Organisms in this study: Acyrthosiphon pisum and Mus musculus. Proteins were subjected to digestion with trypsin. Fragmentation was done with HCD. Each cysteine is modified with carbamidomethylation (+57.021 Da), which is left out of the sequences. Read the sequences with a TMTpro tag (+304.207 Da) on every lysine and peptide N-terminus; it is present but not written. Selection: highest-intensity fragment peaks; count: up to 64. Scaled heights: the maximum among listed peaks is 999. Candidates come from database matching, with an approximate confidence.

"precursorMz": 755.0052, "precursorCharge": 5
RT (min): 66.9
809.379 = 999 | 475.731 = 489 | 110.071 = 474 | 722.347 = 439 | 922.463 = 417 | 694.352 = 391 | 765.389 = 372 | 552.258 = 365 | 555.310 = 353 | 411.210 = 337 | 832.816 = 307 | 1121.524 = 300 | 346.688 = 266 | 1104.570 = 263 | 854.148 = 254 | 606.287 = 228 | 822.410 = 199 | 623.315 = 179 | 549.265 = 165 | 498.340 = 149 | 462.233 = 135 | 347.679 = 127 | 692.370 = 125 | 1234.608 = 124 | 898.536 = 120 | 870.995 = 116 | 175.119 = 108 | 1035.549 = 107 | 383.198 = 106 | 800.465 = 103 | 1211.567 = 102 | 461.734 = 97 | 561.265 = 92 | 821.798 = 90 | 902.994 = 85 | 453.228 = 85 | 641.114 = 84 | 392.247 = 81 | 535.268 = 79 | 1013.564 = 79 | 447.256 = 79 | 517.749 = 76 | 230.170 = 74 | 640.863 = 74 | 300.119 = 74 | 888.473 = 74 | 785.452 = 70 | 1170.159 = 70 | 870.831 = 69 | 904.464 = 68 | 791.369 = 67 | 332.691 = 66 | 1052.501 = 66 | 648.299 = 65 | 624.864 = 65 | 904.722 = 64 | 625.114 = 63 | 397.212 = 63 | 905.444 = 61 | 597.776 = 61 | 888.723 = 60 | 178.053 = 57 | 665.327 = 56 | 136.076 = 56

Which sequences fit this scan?
SYHEEFNPPKEPM(ox)KDDITGEPLIR
How sure: 0.99

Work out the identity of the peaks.
y1 at 175.12 | y4 at 498.34 | y7 at 785.45 | y8 at 898.54 | y9 at 1013.56 | y13(2+) at 902.99 | y16(3+) at 821.80 | y17(3+) at 854.15 | b1 at 392.25 | b2 at 555.31 | b3 at 692.37 | b3(2+) at 346.69 | b4(2+) at 411.21 | b5(2+) at 475.73 | b6(2+) at 549.27 | b7 at 1211.57 | b7(2+) at 606.29 | y13-CH4SO(2+) at 871.00 | b7-NH3(2+) at 597.78 | imm H at 110.07 | imm Y at 136.08

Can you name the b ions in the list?
b1, b2, b3, b4, b5, b6 and b7.

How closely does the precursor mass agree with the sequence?
The error is +2.4 ppm, given a calculated m/z of 755.0034.

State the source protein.
Adenylate kinase 2, mitochondrial (Ak2, Q9WTP6, Mus musculus), residues 151 to 174.

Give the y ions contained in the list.
y1, y4, y7, y8, y9, y13, y16 and y17.